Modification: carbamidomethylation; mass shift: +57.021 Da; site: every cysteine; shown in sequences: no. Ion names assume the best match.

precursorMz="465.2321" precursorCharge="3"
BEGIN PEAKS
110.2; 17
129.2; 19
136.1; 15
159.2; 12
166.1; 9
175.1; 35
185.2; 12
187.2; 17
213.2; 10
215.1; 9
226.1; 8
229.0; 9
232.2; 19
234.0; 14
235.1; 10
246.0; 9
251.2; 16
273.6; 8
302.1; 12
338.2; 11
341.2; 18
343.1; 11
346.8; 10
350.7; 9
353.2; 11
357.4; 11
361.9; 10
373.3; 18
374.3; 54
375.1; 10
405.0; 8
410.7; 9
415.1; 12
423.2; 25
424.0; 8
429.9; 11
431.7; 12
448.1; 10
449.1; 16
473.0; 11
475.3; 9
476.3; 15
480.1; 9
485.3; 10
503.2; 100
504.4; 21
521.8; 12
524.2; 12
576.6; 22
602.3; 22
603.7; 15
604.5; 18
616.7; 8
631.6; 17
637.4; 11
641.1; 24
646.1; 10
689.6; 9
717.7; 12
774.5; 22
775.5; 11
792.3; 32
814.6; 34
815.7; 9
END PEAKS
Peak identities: 175.1 y1, 374.3 y4, 503.2 y5, 602.3 y6, 524.2 y11(2+), 641.1 y13(2+), 251.2 b2, 232.2 b4(2+), 353.2 b7(2+), 792.3 b8, 110.2 immonium H, 375.1 y4 13C, 504.4 y5 13C
Sequence: LHPDQGGSVEGAAR
Certainty: secure
Modified residues: none; Elemental formula: C57H92N20O21; Mass error: -0.1 ppm; Cleavages seen: 9 of 13; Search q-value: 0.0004; From protein: DnaJ domain-containing protein (KEC54_27355, A0AAX3WHP4); Taxon: Methylorubrum extorquens; Observed mass: 1392.674 Da; Residues whose order the peaks leave open: Q5-G7, G11-A13

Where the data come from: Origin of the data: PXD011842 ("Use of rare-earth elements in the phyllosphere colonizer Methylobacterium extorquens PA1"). Species: Methylorubrum extorquens PA1. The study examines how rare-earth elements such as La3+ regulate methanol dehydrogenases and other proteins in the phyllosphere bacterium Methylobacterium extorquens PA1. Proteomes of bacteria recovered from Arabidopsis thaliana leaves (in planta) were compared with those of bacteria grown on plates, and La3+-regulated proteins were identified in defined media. Sample conditions: strain: PA1; material: bacterial cells. Digestion of the proteins employed trypsin. Acquisition: HCD on Orbitrap Fusion. Fragment m/z values are accurate only to about 0.5.